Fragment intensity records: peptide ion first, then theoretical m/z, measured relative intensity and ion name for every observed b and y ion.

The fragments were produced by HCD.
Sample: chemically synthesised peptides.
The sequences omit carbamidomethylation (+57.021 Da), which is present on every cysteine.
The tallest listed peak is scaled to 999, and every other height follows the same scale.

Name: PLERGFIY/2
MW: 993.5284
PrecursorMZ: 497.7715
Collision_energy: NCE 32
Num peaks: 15
182.0812 410 y1
211.1441 90 b2
277.1583 30 b5^2+
295.1652 40 y2
328.1818 140 y5^2+
340.1867 10 b3
350.6925 270 b6^2+
407.2345 30 b7^2+
496.2878 40 b4
553.3093 60 b5
655.3562 70 y5
700.3777 999 b6
784.3988 420 y6
813.4617 350 b7
897.4828 519 y7

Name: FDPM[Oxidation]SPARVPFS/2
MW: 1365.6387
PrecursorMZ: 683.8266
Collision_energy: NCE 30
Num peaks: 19
253.1183 20 y2
263.1026 40 b2
350.1711 150 y3
449.2395 20 y4
504.2526 10 y9^2+
507.1908 20 b4
509.2448 20 b9^2+
552.7789 999 y10^2+
557.7711 20 b10^2+
594.2228 20 b5
605.3406 20 y5
610.2924 20 y11^2+
676.3777 10 y6
773.4304 210 y7
860.4625 230 y8
918.4138 10 b8
1007.4979 40 y9
1017.4822 40 b9
1104.5507 50 y10

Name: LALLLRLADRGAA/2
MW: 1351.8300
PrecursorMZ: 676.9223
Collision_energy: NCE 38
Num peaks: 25
161.0921 90 y2
185.1284 919 b2
218.1135 30 y3
298.2125 999 b3
374.2146 949 y4
411.2966 270 b4
415.2356 60 y8^2+
471.7776 100 y9^2+
489.2416 120 y5
524.3807 40 b5
528.3196 70 y10^2+
560.2787 250 y6
568.3691 460 b10^2+
584.8617 100 y11^2+
596.8799 120 b11^2+
620.3802 90 y12^2+
632.3984 120 b12^2+
673.3628 539 y7
680.4818 200 b6
793.5658 50 b7
829.4639 30 y8
864.6029 90 b8
942.5479 20 y9
979.6299 699 b9
1055.6320 20 y10

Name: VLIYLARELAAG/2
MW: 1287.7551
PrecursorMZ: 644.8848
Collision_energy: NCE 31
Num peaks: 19
147.0764 230 y2
213.1598 999 b2
218.1135 80 y3
326.2438 260 b3
415.2683 30 b7^2+
479.7896 110 b8^2+
489.3072 80 b4
536.3317 20 b9^2+
602.3912 10 b5
616.3413 80 y6
687.3784 280 y7
800.4625 330 y8
829.5294 30 b7
958.5720 190 b8
963.5258 639 y9
1071.6561 130 b9
1076.6099 390 y10
1142.6932 160 b10
1189.6940 40 y11

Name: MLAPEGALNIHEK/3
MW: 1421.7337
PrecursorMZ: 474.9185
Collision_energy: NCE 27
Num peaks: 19
147.1128 30 y1
245.1318 260 b2
276.1554 40 y2
316.1689 90 b3
377.2163 20 y6^2+
413.2217 70 b4
441.2456 30 y8^2+
526.2984 40 y4
554.2933 999 y10^2+
589.8118 579 y11^2+
599.2858 30 b6
640.3413 110 y5
646.3539 40 y12^2+
670.3229 30 b7
753.4254 80 y6
824.4625 30 y7
881.4839 180 y8
1010.5339 100 b10
1107.5793 30 y10

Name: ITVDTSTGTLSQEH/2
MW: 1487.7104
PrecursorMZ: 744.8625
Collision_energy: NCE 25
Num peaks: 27
156.0768 270 y1
215.1390 839 b2
285.1194 120 y2
314.2074 30 b3
413.1779 130 y3
429.2344 370 b4
500.2100 509 y4
530.2820 240 b5
530.7489 140 y10^2+
588.2624 50 y11^2+
613.2940 270 y5
617.3141 100 b6
637.7966 450 y12^2+
688.3204 240 y13^2+
714.3417 210 y6
718.3618 100 b7
771.3632 949 y7
775.3832 50 b8
872.4108 879 y8
876.4309 40 b9
959.4429 789 y9
989.5150 40 b10
1060.4906 599 y10
1175.5175 999 y11
1274.5859 659 y12
1333.6482 30 b13
1375.6335 130 y13

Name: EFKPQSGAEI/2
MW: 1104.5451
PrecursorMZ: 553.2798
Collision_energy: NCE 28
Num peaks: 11
132.1019 999 y1
261.1445 209 y2
277.1183 77 b2
488.7585 110 y9^2+
630.3246 88 b5
701.3464 351 y7
717.3566 99 b6
774.3781 110 b7
829.4414 351 y8
845.4152 318 b8
974.4578 483 b9

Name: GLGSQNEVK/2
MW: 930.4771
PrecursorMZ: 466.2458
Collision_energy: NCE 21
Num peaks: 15
147.1128 80 y1
171.1128 370 b2
228.1343 60 b3
246.1812 50 y2
315.1663 20 b4
352.6823 10 y6^2+
375.2238 10 y3
381.1931 150 y7^2+
437.7351 60 y8^2+
489.2667 50 y4
617.3253 70 y5
686.3104 10 b7
704.3574 90 y6
761.3788 999 y7
785.3788 20 b8

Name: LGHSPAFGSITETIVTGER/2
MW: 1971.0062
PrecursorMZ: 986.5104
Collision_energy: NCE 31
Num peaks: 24
175.1190 130 y1
308.1717 370 b3
361.1830 60 y3
395.2037 480 b4
462.2307 80 y4
561.2991 80 y5
563.2936 40 b6
603.3223 30 y11^2+
710.3621 60 b7
767.3835 40 b8
775.4308 80 y7
789.4121 70 y15^2+
854.4155 30 b9
901.4576 110 y17^2+
904.4734 60 y8
929.9683 30 y18^2+
1005.5211 150 y9
1118.6052 100 y10
1205.6372 90 y11
1262.6587 310 y12
1409.7271 150 y13
1480.7642 90 y14
1577.8170 999 y15
1664.8490 230 y16